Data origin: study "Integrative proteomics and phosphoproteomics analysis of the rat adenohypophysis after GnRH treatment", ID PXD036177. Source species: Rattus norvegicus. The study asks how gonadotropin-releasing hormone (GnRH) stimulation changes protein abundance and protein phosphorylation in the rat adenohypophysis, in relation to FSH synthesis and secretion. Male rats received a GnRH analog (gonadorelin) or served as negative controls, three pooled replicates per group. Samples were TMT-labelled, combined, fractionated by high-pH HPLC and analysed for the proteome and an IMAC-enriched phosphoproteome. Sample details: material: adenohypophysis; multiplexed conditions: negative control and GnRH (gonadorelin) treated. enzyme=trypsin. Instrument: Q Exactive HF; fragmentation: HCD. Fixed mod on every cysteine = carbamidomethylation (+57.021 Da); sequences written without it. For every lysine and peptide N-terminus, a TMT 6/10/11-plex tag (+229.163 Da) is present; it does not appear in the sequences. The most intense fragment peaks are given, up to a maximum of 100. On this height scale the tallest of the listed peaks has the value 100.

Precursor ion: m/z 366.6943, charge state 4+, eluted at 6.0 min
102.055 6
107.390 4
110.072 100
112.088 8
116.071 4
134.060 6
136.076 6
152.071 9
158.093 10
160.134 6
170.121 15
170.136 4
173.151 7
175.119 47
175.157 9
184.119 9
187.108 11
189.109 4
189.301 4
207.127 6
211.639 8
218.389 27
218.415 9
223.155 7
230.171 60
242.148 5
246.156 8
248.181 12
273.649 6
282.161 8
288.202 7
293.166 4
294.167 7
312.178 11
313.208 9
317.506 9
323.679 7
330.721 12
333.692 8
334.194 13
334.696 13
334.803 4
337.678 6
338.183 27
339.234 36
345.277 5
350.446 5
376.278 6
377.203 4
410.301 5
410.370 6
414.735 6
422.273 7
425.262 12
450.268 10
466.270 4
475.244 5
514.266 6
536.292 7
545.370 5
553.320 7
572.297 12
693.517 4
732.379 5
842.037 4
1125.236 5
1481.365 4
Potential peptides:
#1 M[Oxidation]HHIQPHYR [confident]
Molecular formula: C62[13C]4H99N20[15N]O15S
Calculated monoisotopic mass: 1462.7455 Da
Share of listed intensity explained: 42%
Cleavages seen: 6 of 8
Stretches of unproven order: H3-Q5
Matched peaks: 110.072 immonium H, 112.088 immonium R-NH3, 136.076 immonium Y, 158.093 y1-NH3+, 175.119 y1+, 230.171 cleaved tag, 317.506 y7+++, 338.183 y2+, 377.203 b1+, 450.268 b2-CH4SO+, 475.244 y3+, 514.266 b2+, 572.297 y4+, 732.379 parent++